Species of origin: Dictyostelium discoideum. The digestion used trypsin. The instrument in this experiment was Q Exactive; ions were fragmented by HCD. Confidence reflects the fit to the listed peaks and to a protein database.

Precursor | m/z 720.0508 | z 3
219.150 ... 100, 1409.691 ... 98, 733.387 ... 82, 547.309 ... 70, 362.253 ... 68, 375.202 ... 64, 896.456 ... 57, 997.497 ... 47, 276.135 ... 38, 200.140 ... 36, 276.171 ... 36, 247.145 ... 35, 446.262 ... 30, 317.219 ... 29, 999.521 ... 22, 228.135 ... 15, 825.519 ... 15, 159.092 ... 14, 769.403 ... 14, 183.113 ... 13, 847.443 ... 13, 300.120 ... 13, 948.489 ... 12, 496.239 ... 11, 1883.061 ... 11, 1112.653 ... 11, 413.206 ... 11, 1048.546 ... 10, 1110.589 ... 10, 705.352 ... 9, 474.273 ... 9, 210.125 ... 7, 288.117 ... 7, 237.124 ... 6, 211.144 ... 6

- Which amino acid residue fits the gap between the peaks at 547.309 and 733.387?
  Spacing 186.078 -> tryptophan (W), residue mass 186.079.

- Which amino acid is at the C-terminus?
  The residue is lysine (K).

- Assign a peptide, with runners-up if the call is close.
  {"VFQVFKPSDLTYWTEGLK": "firm, 99%"}

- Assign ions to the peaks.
  y3 317.219
y4 446.262
y5 547.309
y6 733.387
y7 896.456
y8 997.497
y9 1110.589
y12 1409.691
y12++ 705.352
y13++ 769.403
b2 247.145
b3 375.202
b4 474.273
b9 1048.546
a2 219.150
QV-CO internal 200.140
QV internal 228.135
FQ internal 276.135
FK internal 276.171
TEG internal 288.117
PSD internal 300.120
PSDL internal 413.206
Imm-W 159.092

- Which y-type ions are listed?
  y3, y4, y5, y6, y7, y8, y9, y12 and y13.

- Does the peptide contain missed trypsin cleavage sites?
  It has none.

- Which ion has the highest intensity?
  The peak at m/z 219.150 belongs to a2, i.e. the first 2 residues (VF), charge 1+, minus CO.

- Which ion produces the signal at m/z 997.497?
  It is y8 at m/z 997.497: the last 8 residues (TYWTEGLK), charge 1+.